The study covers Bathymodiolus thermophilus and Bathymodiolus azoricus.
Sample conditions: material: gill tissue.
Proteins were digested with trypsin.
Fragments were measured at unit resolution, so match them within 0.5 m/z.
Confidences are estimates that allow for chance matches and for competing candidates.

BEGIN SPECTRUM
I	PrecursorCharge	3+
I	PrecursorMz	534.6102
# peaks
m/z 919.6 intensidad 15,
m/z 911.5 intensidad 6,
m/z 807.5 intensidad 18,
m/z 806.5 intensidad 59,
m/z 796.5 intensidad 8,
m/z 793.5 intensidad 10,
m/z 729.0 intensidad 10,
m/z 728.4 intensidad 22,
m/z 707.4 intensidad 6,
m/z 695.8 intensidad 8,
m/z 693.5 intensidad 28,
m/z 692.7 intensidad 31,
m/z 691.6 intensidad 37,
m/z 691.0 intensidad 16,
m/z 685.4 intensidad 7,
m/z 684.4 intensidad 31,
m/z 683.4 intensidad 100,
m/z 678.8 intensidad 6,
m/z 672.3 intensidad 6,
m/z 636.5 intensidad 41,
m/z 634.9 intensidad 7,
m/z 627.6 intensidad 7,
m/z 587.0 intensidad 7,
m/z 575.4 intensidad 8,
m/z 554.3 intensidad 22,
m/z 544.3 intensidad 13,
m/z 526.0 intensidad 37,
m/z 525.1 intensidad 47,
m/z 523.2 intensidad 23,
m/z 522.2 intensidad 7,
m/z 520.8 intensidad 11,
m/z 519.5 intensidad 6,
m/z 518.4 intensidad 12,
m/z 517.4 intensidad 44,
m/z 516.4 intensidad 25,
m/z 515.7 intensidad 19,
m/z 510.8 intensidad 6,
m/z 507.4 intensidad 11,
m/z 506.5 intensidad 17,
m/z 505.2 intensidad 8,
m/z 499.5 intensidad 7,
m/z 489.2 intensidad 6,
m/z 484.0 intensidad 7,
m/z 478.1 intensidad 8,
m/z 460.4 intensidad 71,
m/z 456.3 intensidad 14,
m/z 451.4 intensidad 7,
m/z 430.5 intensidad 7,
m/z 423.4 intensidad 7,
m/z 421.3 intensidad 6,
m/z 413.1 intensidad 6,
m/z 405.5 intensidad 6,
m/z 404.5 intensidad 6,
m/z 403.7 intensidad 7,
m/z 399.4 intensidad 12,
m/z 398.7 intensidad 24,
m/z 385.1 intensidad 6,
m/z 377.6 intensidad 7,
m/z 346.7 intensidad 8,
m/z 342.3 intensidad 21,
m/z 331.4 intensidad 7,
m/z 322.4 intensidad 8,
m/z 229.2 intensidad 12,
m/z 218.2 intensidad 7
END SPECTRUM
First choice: HDTSLEIDFNVLAK (99%)
Mods: none | Chemical formula: C71H112N18O24 | Theoretical neutral mass: 1600.8097 Da | Mass error: -0.6 ppm | Bonds covered: 9 of 13 | Residues the ladder does not order: H1-L5
Peak assignments: y2 (218.2) | y3 (331.4) | b6 2+ (342.3) | b7 2+ (398.7) | y7 2+ (403.7) | y4 (430.5) | b8 2+ (456.3) | y8 2+ (460.4) | b9-H2O 2+ (520.8) | y9 2+ (525.1) | y5 (544.3) | b5 (554.3) | b10 2+ (587.0) | b11 2+ (636.5) | b6 (683.4) | b6 isotope (684.4) | y6 (691.6) | b13 2+ (728.4) | b7 (796.5) | y7 (806.5) | y7 isotope (807.5) | b8 (911.5) | y8 (919.6)